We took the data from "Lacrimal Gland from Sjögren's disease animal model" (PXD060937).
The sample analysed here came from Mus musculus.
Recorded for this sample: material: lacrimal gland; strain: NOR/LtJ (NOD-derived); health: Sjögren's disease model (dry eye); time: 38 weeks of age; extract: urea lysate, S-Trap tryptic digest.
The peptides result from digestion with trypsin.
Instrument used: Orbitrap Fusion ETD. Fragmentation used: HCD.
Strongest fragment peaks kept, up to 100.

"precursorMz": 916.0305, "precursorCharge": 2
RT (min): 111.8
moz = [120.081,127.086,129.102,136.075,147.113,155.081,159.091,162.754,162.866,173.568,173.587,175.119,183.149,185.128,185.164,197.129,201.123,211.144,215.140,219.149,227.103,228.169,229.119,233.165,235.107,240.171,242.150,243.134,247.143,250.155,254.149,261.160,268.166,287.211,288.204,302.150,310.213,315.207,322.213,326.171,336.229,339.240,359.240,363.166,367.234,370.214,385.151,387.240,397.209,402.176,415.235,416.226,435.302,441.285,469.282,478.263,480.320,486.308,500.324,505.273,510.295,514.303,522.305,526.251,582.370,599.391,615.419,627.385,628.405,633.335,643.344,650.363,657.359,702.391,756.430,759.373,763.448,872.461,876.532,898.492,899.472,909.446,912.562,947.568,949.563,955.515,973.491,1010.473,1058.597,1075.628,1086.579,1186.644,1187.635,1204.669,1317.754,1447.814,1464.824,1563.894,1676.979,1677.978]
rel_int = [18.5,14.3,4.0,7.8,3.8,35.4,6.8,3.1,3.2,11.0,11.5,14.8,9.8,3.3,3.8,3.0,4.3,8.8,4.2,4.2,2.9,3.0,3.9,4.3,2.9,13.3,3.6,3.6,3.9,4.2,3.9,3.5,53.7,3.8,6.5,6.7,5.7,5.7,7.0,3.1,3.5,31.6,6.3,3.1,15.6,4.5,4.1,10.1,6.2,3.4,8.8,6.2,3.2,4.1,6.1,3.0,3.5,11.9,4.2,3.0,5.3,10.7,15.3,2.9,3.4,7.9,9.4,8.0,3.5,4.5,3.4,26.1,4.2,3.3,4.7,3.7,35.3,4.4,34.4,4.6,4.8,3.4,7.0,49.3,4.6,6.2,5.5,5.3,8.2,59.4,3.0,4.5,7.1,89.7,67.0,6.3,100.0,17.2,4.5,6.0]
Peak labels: imm(F) at 120.081; a2 at 127.086; imm(Y) at 136.075; b2 at 155.081; y1 at 175.119; int. PL-CO at 183.149; int. AL at 185.128; int. PL at 211.144; int. LE-CO at 215.140; int. VF-CO at 219.149; int. FL-CO at 233.165; int. YA at 235.107; a3 at 240.171; int. IQ at 242.150; int. LE at 243.134; int. VF at 247.143; b3-H2O at 250.155; int. FL at 261.160; b3 at 268.166; y2 at 288.204; int. PLV at 310.213; a4 at 339.240; y3 at 359.240; int. QYA at 363.166; b4 at 367.234; a5 at 486.308; y4-NH3 at 505.273; b5 at 514.303; y4 at 522.305; a6 at 599.391; b6 at 627.385; y5-NH3 at 633.335; y5 at 650.363; b7 at 756.430; y6 at 763.448; y7 at 876.532; y8 at 947.568; y9-NH3 at 1058.597; y9 at 1075.628; y10-NH3 at 1187.635; y10 at 1204.669; y11 at 1317.754; y12 at 1464.824; y13 at 1563.894; y14 at 1676.979; y14 iso1 at 1677.978
Sequences that fit:
  GPLVFLEQALIQYALR (0.99)
Formula: C87H139N21O22
Monoisotopic mass: 1830.0404 Da
Intensity explained: 76%
Bond coverage: 14 of 15
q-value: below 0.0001
Observed mass: 1830.046 Da